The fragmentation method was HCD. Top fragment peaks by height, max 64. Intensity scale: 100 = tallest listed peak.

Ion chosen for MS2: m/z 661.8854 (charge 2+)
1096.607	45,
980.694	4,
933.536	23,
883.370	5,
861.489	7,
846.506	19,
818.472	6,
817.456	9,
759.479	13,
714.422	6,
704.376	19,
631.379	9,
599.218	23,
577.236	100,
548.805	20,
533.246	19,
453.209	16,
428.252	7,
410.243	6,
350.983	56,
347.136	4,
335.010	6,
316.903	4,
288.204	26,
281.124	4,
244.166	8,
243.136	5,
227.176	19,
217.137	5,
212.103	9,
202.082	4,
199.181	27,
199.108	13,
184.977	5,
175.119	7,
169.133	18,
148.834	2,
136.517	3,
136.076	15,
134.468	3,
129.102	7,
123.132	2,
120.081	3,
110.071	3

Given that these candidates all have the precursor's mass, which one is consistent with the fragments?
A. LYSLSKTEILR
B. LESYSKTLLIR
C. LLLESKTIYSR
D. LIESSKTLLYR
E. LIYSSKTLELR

E.

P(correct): 0.99
Fragment ions: 175.119 [y1]; 288.204 [y2]; 631.379 [y5]; 759.479 [y6]; 846.506 [y7]; 933.536 [y8]; 1096.607 [y9]; 548.805 [y9++]; 227.176 [b2]; 199.181 [a2]; 136.076 [immonium Y]